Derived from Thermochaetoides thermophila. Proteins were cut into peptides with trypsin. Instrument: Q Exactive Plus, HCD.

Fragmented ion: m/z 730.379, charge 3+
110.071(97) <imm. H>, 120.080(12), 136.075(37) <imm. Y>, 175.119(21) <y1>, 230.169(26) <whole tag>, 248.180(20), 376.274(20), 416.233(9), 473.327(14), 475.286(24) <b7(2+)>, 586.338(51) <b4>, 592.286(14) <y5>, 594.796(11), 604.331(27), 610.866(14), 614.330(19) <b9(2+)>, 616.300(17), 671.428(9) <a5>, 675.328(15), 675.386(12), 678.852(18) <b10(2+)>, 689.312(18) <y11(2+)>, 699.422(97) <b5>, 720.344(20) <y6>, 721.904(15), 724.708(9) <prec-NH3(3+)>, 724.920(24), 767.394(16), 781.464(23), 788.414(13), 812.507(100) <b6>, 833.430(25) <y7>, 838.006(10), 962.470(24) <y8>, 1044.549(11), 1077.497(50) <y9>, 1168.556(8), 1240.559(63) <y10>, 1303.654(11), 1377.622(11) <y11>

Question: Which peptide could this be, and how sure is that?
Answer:
- [TMT6plex]-EVGALLHYDEIQC[Carbamidomethyl]GLSR (prob. 0.98)

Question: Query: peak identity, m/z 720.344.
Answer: The ion y6 gives the peak at m/z 720.344; it corresponds to the last 6 residues (QCGLSR), charge 1+.

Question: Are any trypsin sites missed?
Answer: No.

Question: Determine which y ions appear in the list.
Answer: y1, y5, y6, y7, y8, y9, y10 and y11.